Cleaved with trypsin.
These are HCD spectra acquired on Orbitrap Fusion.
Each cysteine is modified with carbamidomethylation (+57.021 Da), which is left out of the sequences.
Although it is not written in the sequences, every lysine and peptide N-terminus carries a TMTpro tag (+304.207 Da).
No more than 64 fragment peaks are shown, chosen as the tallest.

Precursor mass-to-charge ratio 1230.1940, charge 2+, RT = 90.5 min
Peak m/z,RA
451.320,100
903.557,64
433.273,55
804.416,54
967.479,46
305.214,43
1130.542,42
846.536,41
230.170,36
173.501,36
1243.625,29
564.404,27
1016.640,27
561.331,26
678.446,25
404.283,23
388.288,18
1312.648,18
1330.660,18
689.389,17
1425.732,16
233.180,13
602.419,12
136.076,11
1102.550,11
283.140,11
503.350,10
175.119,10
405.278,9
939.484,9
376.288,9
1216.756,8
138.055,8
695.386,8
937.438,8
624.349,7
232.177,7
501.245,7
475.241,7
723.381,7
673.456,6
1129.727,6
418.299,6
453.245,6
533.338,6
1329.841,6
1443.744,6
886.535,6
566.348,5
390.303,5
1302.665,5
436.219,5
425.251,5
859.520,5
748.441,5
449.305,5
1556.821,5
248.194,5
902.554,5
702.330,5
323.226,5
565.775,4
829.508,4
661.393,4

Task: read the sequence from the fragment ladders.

The precursor, m/z 1230.1940 with charge state 2+, has neutral mass 2458.373 Da.

y ladder from the C-terminus, baseline water + proton = 19.018:
y1 451.320: +432.302 = K(+304.21)
y2 564.404: +113.084 = L/I
y3 678.446: +114.042 = N
y5 846.536: +168.090 = possibly A + P
y6 903.557: +57.021 = G
y7 1016.640: +113.083 = L/I
y8 1129.727: +113.087 = L/I
y9 1216.756: +87.029 = S
y10 1329.841: +113.085 = L/I
Whole peptide (MH+) minus the last y ion: 1129.54 = a stretch that the mass alone does not identify

b series, read from the N-terminus, beginning at a proton (1.007):
b1 433.273: +432.266 = Q with the terminal +304.21
b2 561.331: +128.058 = Q
b3 689.389: +128.058 = Q
b4 804.416: +115.027 = D
b5 967.479: +163.063 = Y
b6 1130.542: +163.063 = Y
b7 1243.625: +113.083 = L/I
b8 1330.660: +87.035 = S
b9 1443.744: +113.084 = L/I
b10 1556.821: +113.077 = L/I

That gives QQQDYYLSLLG(168.090 Da)NLK; these steps do not settle the rest. I and L are not distinguished.

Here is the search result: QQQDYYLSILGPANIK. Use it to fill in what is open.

PA accounts for the 168.090 gap (calc. 168.090).
The peptide's calculated mass is 2458.372 Da.

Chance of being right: 99%
Peak identities: 451.320 = y1, 564.404 = y2, 678.446 = y3, 846.536 = y5, 903.557 = y6, 1016.640 = y7, 1129.727 = y8, 1216.756 = y9, 1329.841 = y10, 433.273 = b1, 561.331 = b2, 689.389 = b3, 804.416 = b4, 967.479 = b5, 1130.542 = b6, 1243.625 = b7, 1330.660 = b8, 1443.744 = b9, 1556.821 = b10, 829.508 = y5-NH3, 886.535 = y6-NH3, 1312.648 = b8-H2O, 1425.732 = b9-H2O, 405.278 = a1, 533.338 = a2, 661.393 = a3, 939.484 = a5, 1102.550 = a6, 1302.665 = a8, 283.140 = int(PAN), 136.076 = immonium Y, 305.214 = whole tag